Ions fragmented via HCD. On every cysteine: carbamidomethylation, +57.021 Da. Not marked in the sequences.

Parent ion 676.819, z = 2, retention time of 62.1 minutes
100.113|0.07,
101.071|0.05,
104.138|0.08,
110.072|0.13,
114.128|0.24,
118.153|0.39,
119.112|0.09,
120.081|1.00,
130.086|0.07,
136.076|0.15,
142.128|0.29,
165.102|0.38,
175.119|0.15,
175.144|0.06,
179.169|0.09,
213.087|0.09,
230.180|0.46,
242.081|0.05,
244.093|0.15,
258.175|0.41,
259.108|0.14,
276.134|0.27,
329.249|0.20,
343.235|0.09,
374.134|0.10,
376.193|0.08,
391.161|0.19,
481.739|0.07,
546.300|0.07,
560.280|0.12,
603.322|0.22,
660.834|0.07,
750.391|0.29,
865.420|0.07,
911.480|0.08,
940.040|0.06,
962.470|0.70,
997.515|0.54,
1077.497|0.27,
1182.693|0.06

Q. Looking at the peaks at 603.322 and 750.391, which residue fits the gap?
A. For a gap of 147.069, the match is phenylalanine (F), with residue mass 147.068.

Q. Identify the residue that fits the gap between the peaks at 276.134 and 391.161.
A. The spacing comes out at 115.027. That corresponds to aspartate (D), residue mass 115.027.

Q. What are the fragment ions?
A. immonium Q (101.071) | immonium F (120.081) | y1 (175.119) | int DP (213.087) | int QD (244.093) | b2-NH3 (259.108) | b2 (276.134) | b3-NH3 (374.134) | y4 (376.193) | b3 (391.161) | y10^2 (481.739) | y6 (546.300) | y7 (603.322) | y8 (750.391) | y9 (865.420) | y10 (962.470) | y11 (1077.497)

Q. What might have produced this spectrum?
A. FQDPDFGGLSGGR [99%]

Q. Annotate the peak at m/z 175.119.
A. What appears at m/z 175.119 is y1, namely the last residue (R), charge 1+.

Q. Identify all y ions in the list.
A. y1, y4, y6, y7, y8, y9, y10 and y11.